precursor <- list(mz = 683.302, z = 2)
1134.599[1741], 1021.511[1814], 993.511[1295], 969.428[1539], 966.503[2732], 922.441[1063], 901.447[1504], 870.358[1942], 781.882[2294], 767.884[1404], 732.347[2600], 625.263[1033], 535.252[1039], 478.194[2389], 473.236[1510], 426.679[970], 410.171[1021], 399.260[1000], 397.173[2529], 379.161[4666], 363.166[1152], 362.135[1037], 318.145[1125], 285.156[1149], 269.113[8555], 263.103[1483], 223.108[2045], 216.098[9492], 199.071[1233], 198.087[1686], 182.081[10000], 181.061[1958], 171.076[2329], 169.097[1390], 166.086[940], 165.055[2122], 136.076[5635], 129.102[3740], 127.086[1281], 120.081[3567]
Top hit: SQFDFSTGVQSY, 0.99
Formula: C61H84N14O22 | Monoisotopic mass: 1364.5885 Da | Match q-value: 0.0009 | Precursor neutral mass: 1364.589 Da | Residues whose order the peaks leave open: S1-Q2, S6-G8
Fragment annotation: 120.08 = immonium F, 136.08 = immonium Y, 182.08 = y1, 198.09 = b2-H2O, 199.07 = b2-NH3, 216.10 = b2, 263.10 = int(FD), 269.11 = y2, 285.16 = int(GVQ), 363.17 = b3, 379.16 = y3-H2O, 397.17 = y3, 410.17 = int(FDF), 478.19 = b4, 535.25 = y5-H2O, 625.26 = b5, 870.36 = b8, 969.43 = b9

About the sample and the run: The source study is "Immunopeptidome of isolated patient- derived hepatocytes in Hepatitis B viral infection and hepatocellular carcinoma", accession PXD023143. The sample material stems from Homo sapiens. Enzyme: none (no digestion step). The mass spectrometer used was Orbitrap Fusion Lumos, with HCD as the fragmentation method.